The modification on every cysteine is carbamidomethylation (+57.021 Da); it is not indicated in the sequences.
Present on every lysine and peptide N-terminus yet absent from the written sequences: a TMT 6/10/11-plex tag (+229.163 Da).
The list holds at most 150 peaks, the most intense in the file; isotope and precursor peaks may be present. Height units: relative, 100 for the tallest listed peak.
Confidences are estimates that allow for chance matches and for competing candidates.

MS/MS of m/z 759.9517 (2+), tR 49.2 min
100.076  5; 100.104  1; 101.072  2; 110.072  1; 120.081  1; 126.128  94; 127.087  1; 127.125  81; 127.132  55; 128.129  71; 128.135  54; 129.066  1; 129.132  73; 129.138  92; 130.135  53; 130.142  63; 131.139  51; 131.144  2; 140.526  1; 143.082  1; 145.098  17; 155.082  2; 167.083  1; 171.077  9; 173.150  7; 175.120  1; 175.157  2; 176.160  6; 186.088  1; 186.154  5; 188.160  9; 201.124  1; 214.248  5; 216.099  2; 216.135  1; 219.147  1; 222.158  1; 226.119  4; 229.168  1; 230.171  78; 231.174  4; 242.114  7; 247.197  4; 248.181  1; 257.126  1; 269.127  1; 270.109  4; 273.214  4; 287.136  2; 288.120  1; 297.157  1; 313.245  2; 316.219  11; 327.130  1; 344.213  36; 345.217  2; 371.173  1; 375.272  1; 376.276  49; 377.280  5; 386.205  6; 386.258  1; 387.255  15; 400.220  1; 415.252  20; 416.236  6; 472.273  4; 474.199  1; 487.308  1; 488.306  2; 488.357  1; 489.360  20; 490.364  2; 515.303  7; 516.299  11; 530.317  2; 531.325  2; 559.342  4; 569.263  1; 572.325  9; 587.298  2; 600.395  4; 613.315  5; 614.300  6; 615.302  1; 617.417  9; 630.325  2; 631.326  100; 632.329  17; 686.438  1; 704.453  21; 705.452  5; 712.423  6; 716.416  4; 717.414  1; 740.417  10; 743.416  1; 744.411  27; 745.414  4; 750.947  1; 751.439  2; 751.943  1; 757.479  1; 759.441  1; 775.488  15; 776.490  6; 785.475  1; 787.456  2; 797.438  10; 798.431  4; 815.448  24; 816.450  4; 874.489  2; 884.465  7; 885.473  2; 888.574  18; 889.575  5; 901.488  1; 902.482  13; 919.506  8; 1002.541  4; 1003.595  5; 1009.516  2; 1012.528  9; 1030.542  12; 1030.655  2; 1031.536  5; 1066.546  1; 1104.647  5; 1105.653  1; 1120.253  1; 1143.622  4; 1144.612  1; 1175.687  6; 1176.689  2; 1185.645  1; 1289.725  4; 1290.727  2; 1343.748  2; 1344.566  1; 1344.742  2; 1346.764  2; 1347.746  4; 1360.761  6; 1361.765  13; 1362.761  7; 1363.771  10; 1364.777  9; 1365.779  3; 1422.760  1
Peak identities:
376.276: y1 +K
489.360: y2 +I
617.417: y3 +Q
704.453: y4 +S
775.488: y5 +A
888.574: y6 +I
1003.595: y7 +D
1104.647: y8 +T
1175.687: y9 +A
344.213: b1 +N
415.252: b2 +A
516.299: b3 +T
631.326: b4 +D
744.411: b5 +I
815.448: b6 +A
902.482: b7 +S
1030.542: b8 +Q
1143.622: b9 +I
600.395: y3-NH3
686.438: y4-H2O
757.479: y5-H2O
613.315: b4-H2O
614.300: b4-NH3
797.438: b6-H2O
884.465: b7-H2O
1012.528: b8-H2O
316.219: a1
387.255: a2
488.306: a3
716.416: a5
787.456: a6
874.489: a7
1002.541: a8
750.947: parent-H2O++
751.439: parent-NH3++
216.099: internal-SQ
269.127: internal-ASQ-H2O
270.109: internal-ATD-H2O
287.136: internal-ASQ
288.120: internal-ATD
400.220: internal-IASQ
101.072: immonium Q
230.171: whole tag
126.128: reporter
127.125: reporter
127.132: reporter
128.129: reporter
128.135: reporter
129.132: reporter
129.138: reporter
130.135: reporter
130.142: reporter
131.139: reporter
131.144: reporter
231.174: whole tag iso1
345.217: b1 iso1
377.280: y1 iso1
490.364: y2 iso1
615.302: b4-NH3 iso1
632.329: b4 iso1
705.452: y4 iso1
717.414: a5 iso1
745.414: b5 iso1
751.943: parent-NH3++ iso1
776.490: y5 iso1
816.450: b6 iso1
885.473: b7-H2O iso1
889.575: y6 iso1
1105.653: y8 iso1
1176.689: y9 iso1
Ranking:
- NATDIASQIK	99%
Modified residues: only the fixed ones
Calculated mass: 1517.8819 Da
Intensity explained: 83%
Neutral mass: 1517.889 Da
Order not shown by the fragments: none

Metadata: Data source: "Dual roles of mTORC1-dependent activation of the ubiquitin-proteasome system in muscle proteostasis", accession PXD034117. The sample originates from Mus musculus. The sample: material: skeletal muscle. Enzyme used for proteolysis: trypsin. The instrument used was Q Exactive HF.